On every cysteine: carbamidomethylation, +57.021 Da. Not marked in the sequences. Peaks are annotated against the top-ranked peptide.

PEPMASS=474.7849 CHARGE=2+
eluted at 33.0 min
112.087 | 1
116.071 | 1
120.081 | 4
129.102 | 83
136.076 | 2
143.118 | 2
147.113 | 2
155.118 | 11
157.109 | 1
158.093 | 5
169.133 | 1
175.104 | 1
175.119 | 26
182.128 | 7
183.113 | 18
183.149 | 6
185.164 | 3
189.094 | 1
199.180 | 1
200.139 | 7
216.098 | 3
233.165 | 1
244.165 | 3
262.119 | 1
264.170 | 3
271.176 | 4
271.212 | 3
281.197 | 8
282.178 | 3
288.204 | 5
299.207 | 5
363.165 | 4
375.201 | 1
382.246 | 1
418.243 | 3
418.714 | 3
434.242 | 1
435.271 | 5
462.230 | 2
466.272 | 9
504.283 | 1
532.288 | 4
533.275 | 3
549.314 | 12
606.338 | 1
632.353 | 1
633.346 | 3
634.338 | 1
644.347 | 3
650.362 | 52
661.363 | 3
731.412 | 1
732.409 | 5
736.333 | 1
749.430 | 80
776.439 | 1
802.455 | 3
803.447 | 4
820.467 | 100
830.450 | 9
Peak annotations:
112.087,R-NH3 immonium
120.081,F immonium
157.109,y1-H2O+
158.093,y1-NH3+
175.119,y1+
182.128,b2-H2O+
183.113,b2-NH3+
200.139,b2+
216.098,internal TN
262.119,internal NF
271.176,y2-NH3+
271.212,a3+
281.197,b3-H2O+
282.178,b3-NH3+
288.204,y2+
299.207,b3+
363.165,internal TNF
375.201,internal NFI
382.246,b4-H2O+
418.243,y3-NH3+
435.271,y3+
466.272,p-NH3++
532.288,y4-NH3+
549.314,y4+
632.353,y5-H2O+
650.362,y5+
661.363,b6+
731.412,y6-H2O+
732.409,y6-NH3+
749.430,y6+
802.455,y7-H2O+
803.447,y7-NH3+
820.467,y7+
Suggested sequence: KAVTNFIR
Confidence: 99%
PTMs: none; Theoretical neutral mass: 947.5553 Da; Mass error: -0.0 ppm; Intensity explained: 72%; Protein: Mast cell carboxypeptidase A (CPA3, P15088); Protein positions: 284-291; Order taken from the database: none

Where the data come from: The sample material stems from Homo sapiens. Fragmentation was done with HCD.